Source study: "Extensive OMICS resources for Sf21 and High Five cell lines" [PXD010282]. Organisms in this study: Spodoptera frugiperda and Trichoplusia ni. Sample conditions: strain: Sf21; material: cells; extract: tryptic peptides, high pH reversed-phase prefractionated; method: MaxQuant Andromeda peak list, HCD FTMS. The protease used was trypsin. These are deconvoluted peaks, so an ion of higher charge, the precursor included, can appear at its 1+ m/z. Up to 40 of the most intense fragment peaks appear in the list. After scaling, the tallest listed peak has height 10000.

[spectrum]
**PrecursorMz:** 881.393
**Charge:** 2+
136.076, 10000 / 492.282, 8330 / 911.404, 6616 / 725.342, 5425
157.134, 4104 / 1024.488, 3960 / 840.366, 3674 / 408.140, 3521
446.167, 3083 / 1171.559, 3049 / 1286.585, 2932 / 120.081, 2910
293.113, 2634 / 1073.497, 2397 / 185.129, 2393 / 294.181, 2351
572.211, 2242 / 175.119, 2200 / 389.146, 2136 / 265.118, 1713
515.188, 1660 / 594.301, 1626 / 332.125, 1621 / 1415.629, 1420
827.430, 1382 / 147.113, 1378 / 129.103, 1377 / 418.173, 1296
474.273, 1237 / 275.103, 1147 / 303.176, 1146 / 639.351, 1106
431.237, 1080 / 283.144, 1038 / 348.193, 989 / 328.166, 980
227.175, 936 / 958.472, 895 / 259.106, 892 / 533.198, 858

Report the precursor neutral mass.
1760.771 Da, from (m/z − 1.00728) × 2.

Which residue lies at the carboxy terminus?
K, lysine.

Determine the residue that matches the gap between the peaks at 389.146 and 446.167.
With a residue mass of 57.021, glycine (G) matches the gap of 57.021.

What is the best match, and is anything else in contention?
[Gln->pyro-Glu]-QYGGGSGVDMTSFPTFK
Confidence: 99%

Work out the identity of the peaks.
120.081 is immonium F, 129.103 is y1-18, 136.076 is immonium Y, 147.113 is y1, 259.106 is int. GGGS, 275.103 is b2, 294.181 is y2, 332.125 is b3, 389.146 is b4, 418.173 is a5, 446.167 is b5, 474.273 is y4-18, 492.282 is y4, 515.188 is b6-18, 533.198 is b6, 572.211 is b7-18, 639.351 is y5, 827.430 is y7, 958.472 is y8, 1073.497 is y9

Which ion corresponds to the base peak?
The signal at m/z 136.076 corresponds to immonium Y, namely the immonium ion of tyrosine.

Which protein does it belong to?
SFRICE_031676 (SFRICE_031676, A0A2H1W3L0, Spodoptera frugiperda), residues 153 to 169 (other genes whose proteins hold it: 1).

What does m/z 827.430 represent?
The peak at m/z 827.430 is the ion y7, which here means the last 7 residues (TSFPTFK), charge 1+.

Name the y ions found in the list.
y1, y2, y4, y5, y7, y8 and y9.